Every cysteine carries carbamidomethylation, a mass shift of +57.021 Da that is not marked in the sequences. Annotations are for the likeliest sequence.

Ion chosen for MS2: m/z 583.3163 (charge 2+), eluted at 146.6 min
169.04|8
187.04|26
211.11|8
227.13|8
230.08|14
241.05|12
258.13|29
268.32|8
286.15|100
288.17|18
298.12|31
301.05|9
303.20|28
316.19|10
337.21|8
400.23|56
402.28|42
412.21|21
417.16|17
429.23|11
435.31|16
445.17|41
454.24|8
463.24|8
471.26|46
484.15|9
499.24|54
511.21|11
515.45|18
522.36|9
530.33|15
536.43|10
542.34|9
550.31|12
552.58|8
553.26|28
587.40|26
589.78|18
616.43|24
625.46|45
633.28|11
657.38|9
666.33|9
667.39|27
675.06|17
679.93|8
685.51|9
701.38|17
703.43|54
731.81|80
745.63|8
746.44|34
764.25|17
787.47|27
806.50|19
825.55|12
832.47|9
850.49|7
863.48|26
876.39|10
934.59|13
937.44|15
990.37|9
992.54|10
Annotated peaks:
303.20,y2
402.28,y3
515.45,y4
616.43,y5
703.43,y6
850.49,y7
937.44,y8
316.19,b3
463.24,b4
550.31,b5
863.48,b8
286.15,y2-NH3
832.47,y7-H2O
211.11,b2-H2O
298.12,b3-H2O
445.17,b4-H2O
633.28,b6-H2O
746.44,b7-H2O
288.17,a3
435.31,a4
Candidate: (+42.01)-SVSFSTLVQR [very strong]
PTMs: acetylation on the N-terminus
Formula: C51H84N14O17
Explained intensity: 38%
Cleavages seen: 7 of 9
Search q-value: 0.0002
Taxon: Leishmania donovani
Observed mass: 1164.618 Da

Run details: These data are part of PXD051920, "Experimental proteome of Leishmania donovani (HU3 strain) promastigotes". Sample origin: Leishmania donovani. Sample details: strain: HU3; material: promastigote cells; time: mid-logarithmic growth phase; medium: RPMI with 10% fetal bovine serum and hemin. Digestion of the proteins employed trypsin. Spectra were acquired on LTQ Orbitrap Velos. Fragments were measured at unit resolution, so match them within 0.5 m/z.